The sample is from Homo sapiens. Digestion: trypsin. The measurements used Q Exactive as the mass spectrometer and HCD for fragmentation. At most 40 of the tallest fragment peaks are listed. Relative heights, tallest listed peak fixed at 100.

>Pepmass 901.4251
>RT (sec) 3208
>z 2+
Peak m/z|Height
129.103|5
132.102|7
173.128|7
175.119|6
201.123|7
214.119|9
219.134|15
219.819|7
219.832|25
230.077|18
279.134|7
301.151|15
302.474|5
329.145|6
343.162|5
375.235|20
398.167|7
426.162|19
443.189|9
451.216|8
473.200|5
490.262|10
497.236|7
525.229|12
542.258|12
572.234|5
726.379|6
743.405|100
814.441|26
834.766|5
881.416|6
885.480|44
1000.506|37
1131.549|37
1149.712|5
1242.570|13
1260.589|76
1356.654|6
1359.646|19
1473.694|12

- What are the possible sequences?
  * GGDVNVEMDAAPGVDLSR (0.99)

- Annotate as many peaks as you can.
  743.41 [y7] | 1260.59 [y12] | 885.48 [y9] | 1131.55 [y11] | 1000.51 [y10] | 814.44 [y8] | 375.24 [y3] | 1359.65 [y13] | 426.16 [b5-NH3] | 230.08 [b3] | 301.15 [a4] | 1242.57 [y12-H2O] | 542.26 [b6] | 1473.69 [y14] | 525.23 [b6-NH3] | 490.26 [y4] | 214.12 [int(VN)] | 443.19 [b5] | 173.13 [int(LS-CO)] | 201.12 [int(LS)] | 329.15 [b4] | 726.38 [y7-NH3] | 175.12 [y1] | 343.16 [int(NVE)]